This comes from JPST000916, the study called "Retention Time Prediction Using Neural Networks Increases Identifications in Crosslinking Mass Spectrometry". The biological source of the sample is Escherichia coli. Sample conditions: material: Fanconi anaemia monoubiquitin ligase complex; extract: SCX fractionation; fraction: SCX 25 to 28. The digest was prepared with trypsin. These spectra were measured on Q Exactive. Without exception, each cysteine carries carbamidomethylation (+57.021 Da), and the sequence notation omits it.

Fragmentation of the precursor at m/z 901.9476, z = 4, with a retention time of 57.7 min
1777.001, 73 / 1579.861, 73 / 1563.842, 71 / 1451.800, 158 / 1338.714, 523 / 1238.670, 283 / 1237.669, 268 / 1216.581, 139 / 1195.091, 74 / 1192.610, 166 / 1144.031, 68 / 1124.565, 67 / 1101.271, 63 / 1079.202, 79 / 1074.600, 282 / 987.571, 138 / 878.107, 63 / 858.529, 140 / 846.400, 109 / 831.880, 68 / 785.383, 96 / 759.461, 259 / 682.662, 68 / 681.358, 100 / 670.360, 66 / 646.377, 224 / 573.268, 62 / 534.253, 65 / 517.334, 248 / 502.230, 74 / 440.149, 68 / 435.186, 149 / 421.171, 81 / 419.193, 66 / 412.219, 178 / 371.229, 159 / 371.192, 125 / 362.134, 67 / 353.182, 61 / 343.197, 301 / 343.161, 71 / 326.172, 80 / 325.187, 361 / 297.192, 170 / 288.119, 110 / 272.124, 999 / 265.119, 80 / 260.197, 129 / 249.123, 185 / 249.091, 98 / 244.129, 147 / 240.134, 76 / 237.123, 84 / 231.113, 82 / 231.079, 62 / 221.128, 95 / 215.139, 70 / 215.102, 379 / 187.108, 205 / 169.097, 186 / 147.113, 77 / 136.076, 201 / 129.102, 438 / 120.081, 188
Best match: VDGVFTADPAKDPTATM(ox)YEQLTYSEVLEKELK [99%]
Backbone bonds with an ion: 17 of 31; Protein's organism: Escherichia coli; Residues the ladder does not order: V1-D2, F5-A10, K11-D12, P13-E19, K29-E30
Fragment matches: b3 272.124, y11 1338.714, y1-H2O 129.102, b2 215.102, a4 343.197, y10 M+1 1238.670, y9 1074.600, y10 1237.669, y6 759.461, y4 517.334, y5 646.377, a2 187.108, imm. Y 136.076, imm. F 120.081, int PA 169.097, int FT 249.123, int DPAK 412.219, int PAK 297.192, y3-H2O 371.229, y12 1451.800, int FTAD 435.186, a3 244.129, y7 858.529, b12 1216.581, y8 987.571, y2 260.197, b4 371.192, int TAD 288.119, int TM(ox) 249.091, int FT-CO 221.128, int TY-CO 237.123, int FT-H2O 231.113, int YEQ 421.171, int TY 265.119, y1 147.113, y20++ 1195.091, y13 1579.861, int LT 215.139, int M(ox)YE 440.149, int DGVF 419.193, int YEQL 534.253, y22+++ 878.107, int TM(ox)-H2O 231.079, b4-H2O 353.182